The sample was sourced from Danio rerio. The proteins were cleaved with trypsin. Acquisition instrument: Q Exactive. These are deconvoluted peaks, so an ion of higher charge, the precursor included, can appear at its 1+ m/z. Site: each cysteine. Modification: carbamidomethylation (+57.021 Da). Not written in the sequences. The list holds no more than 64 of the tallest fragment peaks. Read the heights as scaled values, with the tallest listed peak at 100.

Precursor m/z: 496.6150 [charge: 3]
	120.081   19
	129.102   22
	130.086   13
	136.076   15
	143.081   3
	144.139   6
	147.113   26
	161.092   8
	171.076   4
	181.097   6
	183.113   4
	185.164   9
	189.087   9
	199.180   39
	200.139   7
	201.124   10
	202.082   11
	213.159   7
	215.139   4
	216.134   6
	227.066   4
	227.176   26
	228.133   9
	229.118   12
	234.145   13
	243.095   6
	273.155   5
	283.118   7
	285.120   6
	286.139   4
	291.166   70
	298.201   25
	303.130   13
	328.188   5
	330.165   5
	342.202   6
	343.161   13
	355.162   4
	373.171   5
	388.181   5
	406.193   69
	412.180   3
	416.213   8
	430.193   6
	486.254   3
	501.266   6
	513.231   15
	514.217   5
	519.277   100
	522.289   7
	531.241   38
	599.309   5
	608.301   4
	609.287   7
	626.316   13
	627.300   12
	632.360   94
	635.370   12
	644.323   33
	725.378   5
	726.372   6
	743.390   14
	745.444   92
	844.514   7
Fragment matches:
147.113	y1
234.145	y2
291.166	y3
406.193	y4
519.277	y5
632.360	y6
745.444	y7
844.514	y8
189.087	b2
303.130	b3
416.213	b4
531.241	b5
644.323	b6
743.390	b7
129.102	y1-H2O
130.086	y1-NH3
216.134	y2-H2O
273.155	y3-H2O
388.181	y4-H2O
501.266	y5-H2O
171.076	b2-H2O
285.120	b3-H2O
513.231	b5-H2O
514.217	b5-NH3
626.316	b6-H2O
627.300	b6-NH3
725.378	b7-H2O
726.372	b7-NH3
161.092	a2
185.164	int. LV-CO
199.180	int. LL-CO
200.139	int. NI-CO
201.124	int. ID-CO
202.082	int. SN
213.159	int. LV
227.176	int. LL
228.133	int. NI
229.118	int. ID
286.139	int. IDG
328.188	int. DLV
342.202	int. IDL
343.161	int. NID
373.171	int. IDGS
430.193	int. SNID
Candidate peptides: {"TSNIDLVLLIDGSK": 0.99}
Chemical formula: C65H114N16O23
Error: -0.7 ppm
Intensity explained: 86%
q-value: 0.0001
Organism: Danio rerio
Neutral mass: 1486.823 Da
Order not fixed by the main ion series: T1-S2